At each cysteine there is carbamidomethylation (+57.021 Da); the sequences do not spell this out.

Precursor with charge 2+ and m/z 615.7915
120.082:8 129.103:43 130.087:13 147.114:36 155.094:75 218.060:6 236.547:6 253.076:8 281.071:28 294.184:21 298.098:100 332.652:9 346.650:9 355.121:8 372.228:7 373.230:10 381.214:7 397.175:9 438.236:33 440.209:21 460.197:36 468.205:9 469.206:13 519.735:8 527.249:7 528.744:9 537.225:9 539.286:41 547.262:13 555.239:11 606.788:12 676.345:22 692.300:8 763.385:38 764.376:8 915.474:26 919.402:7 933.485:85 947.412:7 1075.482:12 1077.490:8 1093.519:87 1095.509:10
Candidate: HCGISHTGSFK
Assignment confidence: 0.99
Formula: C52H79N17O16S; Calculated mass: 1229.5611 Da; Mass error: +5.9 ppm; Explained intensity: 78%; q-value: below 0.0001; Order not fixed by the main ion series: none
Fragment assignments: [(147.114, "y1"), (294.184, "y2"), (381.214, "y3"), (438.236, "y4"), (539.286, "y5"), (676.345, "y6"), (763.385, "y7"), (933.485, "y9"), (1093.519, "y10"), (547.262, "y10^2+"), (298.098, "b2"), (355.121, "b3"), (468.205, "b4"), (555.239, "b5"), (692.300, "b6"), (346.650, "b6^2+"), (397.175, "b7^2+"), (469.206, "b9^2+"), (129.103, "y1-H2O"), (130.087, "y1-NH3"), (915.474, "y9-H2O"), (537.225, "b5-H2O"), (919.402, "b9-H2O"), (460.197, "b9-H2O^2+"), (440.209, "a4"), (606.788, "p-H2O^2+"), (218.060, "int. CG"), (120.082, "immonium F")]

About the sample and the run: Sample species: Arabidopsis thaliana. The peptides come from proteins digested with trypsin. Spectra from Q Exactive.